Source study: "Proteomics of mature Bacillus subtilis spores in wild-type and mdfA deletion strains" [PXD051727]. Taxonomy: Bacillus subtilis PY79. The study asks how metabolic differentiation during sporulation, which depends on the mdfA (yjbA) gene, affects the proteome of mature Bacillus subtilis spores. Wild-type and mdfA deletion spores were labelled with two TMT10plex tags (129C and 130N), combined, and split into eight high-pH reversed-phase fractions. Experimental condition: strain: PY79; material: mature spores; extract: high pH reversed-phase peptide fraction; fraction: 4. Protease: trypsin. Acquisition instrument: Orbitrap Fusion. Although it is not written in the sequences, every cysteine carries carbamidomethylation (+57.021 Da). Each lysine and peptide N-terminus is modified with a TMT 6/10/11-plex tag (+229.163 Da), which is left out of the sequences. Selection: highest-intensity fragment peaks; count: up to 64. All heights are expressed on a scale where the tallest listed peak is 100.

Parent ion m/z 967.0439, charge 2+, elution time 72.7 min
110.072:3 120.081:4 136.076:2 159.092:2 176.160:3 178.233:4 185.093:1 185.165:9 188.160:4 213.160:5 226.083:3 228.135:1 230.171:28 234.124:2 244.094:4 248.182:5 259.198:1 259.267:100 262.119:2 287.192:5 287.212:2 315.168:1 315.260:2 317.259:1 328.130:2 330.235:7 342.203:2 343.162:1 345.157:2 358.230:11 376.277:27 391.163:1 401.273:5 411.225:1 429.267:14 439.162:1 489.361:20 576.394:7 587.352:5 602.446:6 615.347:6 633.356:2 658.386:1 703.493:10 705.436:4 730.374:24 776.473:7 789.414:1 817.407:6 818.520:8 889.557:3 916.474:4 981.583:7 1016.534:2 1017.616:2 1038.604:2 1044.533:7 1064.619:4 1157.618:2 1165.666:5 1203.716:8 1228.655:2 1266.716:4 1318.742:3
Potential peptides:
1. GAAWN[Deamidated]SVQIAESLK (confidence 0.99)
Modified residues: deamidation on N5 | Elemental formula: C81[13C]8H143N19[15N]2O26 | Calculated monoisotopic mass: 1932.0722 Da | Intensity explained: 50% | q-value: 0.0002 | From protein: Aspartate-semialdehyde dehydrogenase (asd, Q04797) | Protein positions: 328-341 | Observed mass: 1932.073 Da
Peak annotations:
m/z 159.092: imm. W
m/z 228.135: int(VQ)
m/z 230.171: cleaved tag
m/z 259.198: a1
m/z 287.192: b1
m/z 315.168: int(SVQ)
m/z 330.235: a2
m/z 358.230: b2
m/z 376.277: y1
m/z 401.273: a3
m/z 429.267: b3
m/z 489.361: y2
m/z 576.394: y3
m/z 587.352: a4
m/z 615.347: b4
m/z 705.436: y4
m/z 730.374: b5
m/z 776.473: y5
m/z 789.414: a6
m/z 817.407: b6
m/z 889.557: y6
m/z 916.474: b7
m/z 1016.534: a8
m/z 1017.616: y7
m/z 1044.533: b8
m/z 1157.618: b9
m/z 1203.716: y9
m/z 1228.655: b10
m/z 1318.742: y10